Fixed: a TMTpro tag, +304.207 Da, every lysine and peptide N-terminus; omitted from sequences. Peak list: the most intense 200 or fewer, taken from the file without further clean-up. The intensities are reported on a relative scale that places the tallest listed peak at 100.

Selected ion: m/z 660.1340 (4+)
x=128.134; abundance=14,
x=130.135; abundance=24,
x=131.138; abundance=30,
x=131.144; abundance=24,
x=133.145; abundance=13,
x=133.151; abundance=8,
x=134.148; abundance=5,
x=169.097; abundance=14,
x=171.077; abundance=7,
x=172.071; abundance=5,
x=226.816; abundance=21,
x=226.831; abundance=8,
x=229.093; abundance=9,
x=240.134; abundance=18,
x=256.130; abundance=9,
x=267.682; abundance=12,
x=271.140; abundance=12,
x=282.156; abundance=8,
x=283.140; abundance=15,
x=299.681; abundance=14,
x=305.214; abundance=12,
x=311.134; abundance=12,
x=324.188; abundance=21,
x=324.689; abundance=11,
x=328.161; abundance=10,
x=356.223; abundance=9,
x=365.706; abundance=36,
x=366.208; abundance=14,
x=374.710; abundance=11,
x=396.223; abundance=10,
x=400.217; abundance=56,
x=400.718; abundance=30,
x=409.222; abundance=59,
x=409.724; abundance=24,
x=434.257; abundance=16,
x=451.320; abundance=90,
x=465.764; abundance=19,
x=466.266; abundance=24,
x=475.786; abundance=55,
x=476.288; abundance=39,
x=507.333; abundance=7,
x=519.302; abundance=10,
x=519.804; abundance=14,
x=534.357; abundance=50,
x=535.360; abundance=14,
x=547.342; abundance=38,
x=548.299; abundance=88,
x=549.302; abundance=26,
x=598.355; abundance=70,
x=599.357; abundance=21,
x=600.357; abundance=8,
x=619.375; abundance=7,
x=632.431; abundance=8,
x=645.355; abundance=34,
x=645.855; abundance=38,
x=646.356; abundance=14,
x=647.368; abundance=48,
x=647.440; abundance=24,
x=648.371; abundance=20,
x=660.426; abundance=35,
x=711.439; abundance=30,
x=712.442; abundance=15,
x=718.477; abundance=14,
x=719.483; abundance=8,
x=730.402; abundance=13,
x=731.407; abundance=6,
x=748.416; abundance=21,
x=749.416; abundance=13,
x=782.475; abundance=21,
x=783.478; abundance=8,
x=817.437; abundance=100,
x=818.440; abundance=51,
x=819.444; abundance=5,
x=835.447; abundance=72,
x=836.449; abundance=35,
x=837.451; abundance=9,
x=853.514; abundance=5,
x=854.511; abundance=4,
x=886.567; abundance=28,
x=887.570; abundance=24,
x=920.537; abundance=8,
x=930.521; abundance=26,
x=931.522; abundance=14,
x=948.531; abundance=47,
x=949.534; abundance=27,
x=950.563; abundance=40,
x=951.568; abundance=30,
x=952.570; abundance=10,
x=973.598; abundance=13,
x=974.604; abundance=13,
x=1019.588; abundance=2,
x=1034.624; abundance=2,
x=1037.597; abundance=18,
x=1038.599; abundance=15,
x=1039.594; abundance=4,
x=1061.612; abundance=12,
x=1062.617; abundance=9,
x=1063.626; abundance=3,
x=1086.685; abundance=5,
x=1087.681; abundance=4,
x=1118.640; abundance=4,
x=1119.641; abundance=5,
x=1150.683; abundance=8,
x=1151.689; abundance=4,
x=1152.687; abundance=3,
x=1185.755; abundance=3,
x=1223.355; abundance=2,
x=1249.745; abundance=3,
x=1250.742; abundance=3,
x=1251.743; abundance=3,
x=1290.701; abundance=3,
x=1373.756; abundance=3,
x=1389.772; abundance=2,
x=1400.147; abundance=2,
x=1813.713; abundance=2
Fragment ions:
y1	451.320
y2	598.355
y2²⁺	299.681
y3	711.439
y3²⁺	356.223
y4	782.475
y5	853.514
y6	950.563
y6²⁺	475.786
y7	1037.597
y7²⁺	519.302
y8	1150.683
y9	1249.745
b1	434.257
b2	548.299
b3	647.368
b4	748.416
b5	835.447
b6	948.531
b7	1061.612
b8	1118.640
y2-CH4SO	534.357
y2-CH4SO²⁺	267.682
y3-CH4SO	647.440
y4-CH4SO	718.477
y6-CH4SO	886.567
y7-CH4SO	973.598
y7-H2O	1019.588
y8-CH4SO	1086.685
y9-CH4SO	1185.755
b4-H2O	730.402
b5-H2O	817.437
b6-H2O	930.521
a3	619.375
a6	920.537
int. PA	169.097
int. GN	172.071
int. GNG	229.093
int. PAA	240.134
int. SPA	256.130
int. NGV	271.140
int. GNGV	328.161
whole tag	305.214
reporter	128.134
reporter	130.135
reporter	131.138
reporter	131.144
reporter	133.145
reporter	133.151
reporter	134.148
y6²⁺+i	476.288
y2-CH4SO+i	535.360
b2+i	549.302
y2+i	599.357
y2+2i	600.357
b3+i	648.371
y3+i	712.442
y4-CH4SO+i	719.483
b4-H2O+i	731.407
b4+i	749.416
y4+i	783.478
b5-H2O+i	818.440
b5-H2O+2i	819.444
b5+i	836.449
b5+2i	837.451
y5+i	854.511
y6-CH4SO+i	887.570
b6-H2O+i	931.522
b6+i	949.534
y6+i	951.568
y6+2i	952.570
y7-CH4SO+i	974.604
y7+i	1038.599
y7+2i	1039.594
b7+i	1062.617
b7+2i	1063.626
y8-CH4SO+i	1087.681
b8+i	1119.641
y8+i	1151.689
y8+2i	1152.687
y9+i	1250.742
y9+2i	1251.743
Proposed sequence: ENVTSIIGNGVVLSPAALM[Oxidation]K
Confidence: confident, 99%
Calculated mass: 2636.5068 Da
Matched intensity: 74%
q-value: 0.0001

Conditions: Protease used: trypsin. Spectrometer: Orbitrap Fusion Lumos.